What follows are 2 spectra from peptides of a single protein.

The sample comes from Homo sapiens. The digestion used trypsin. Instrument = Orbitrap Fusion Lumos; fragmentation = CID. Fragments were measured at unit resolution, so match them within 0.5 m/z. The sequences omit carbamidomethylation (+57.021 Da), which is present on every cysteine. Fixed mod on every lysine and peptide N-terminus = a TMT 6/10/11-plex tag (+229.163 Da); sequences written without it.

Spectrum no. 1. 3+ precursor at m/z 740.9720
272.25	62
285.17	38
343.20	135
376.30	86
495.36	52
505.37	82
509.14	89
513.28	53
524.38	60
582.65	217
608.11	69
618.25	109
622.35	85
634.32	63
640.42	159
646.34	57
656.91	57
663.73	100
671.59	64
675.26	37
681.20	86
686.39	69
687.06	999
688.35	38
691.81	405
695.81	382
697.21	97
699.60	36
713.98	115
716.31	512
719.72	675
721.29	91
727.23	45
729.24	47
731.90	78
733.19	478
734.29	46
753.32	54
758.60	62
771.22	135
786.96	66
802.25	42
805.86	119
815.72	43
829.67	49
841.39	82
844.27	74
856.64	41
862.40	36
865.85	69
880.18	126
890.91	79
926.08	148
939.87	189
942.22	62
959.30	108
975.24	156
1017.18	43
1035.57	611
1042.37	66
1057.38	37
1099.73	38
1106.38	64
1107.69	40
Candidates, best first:
* GESDDFHM[+15.9949]DFDS[+79.9663]AVAPR, 99%
Peaks accounted for: 272.25 (y2), 343.20 (y3), 513.28 (y5), 942.22 (y8), 1057.38 (y9), 802.25 (y13++), 618.25 (b4), 733.19 (b5), 880.18 (b6), 509.14 (b7++), 582.65 (b8++), 640.42 (b9++), 713.98 (b10++), 771.22 (b11++), 939.87 (b14++), 697.21 (y7-H3PO4), 844.27 (y8-H3PO4), 1106.38 (y10-H3PO4), 622.35 (y11-H3PO4++), 695.81 (y12-H3PO4++), 753.32 (y13-H3PO4++), 862.40 (b6-H2O), 805.86 (b12-H3PO4++), 841.39 (b13-H3PO4++), 890.91 (b14-H3PO4++), 975.24 (b15++ or b16-H3PO4++), 734.29 (b5 iso1)

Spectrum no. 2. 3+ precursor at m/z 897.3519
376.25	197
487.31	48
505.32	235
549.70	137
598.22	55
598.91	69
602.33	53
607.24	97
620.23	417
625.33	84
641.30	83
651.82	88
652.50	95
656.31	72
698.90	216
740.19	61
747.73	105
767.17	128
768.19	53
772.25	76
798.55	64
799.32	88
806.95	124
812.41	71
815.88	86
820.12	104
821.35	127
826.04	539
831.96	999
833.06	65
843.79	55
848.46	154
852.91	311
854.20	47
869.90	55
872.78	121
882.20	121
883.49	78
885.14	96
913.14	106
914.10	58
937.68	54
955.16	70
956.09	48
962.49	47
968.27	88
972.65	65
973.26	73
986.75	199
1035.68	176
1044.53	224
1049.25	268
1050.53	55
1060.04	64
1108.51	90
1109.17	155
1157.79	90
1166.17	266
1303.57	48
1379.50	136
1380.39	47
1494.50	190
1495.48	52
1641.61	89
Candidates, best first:
* FTM[+15.9949]DLDS[+79.9663]DEDFS[+79.9663]DFDEK, 98%
Peaks accounted for: 376.25 (y1), 505.32 (y2), 620.23 (y3), 767.17 (y4), 882.20 (y5), 1049.25 (y6), 598.91 (y7++), 656.31 (y8++), 625.33 (b3), 740.19 (b4), 968.27 (b6), 1379.50 (b9), 1494.50 (b10), 747.73 (b10++), 1641.61 (b11), 821.35 (b11++), 962.49 (b13++), 1035.68 (b14++), 487.31 (y2-H2O), 602.33 (y3-H2O), 549.70 (y7-H3PO4++), 852.91 (y11-H2O++), 1108.51 (y16-H3PO4++), 641.30 (b9-H3PO4++), 698.90 (b10-H3PO4++), 772.25 (b11-H3PO4++), 812.41 (b11-H2O++), 913.14 (b13-H3PO4++), 986.75 (b14-H3PO4++), 1044.53 (b15-H3PO4++), 1109.17 (b16-H3PO4++), 607.24 (b3-H2O or y8-H3PO4++), 1157.79 (b16++ or y16++), 768.19 (y4 iso1), 1380.39 (b9 iso1), 1495.48 (b10 iso1)

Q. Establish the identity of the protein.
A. DNA topoisomerase 2-alpha (TOP2A, P11388).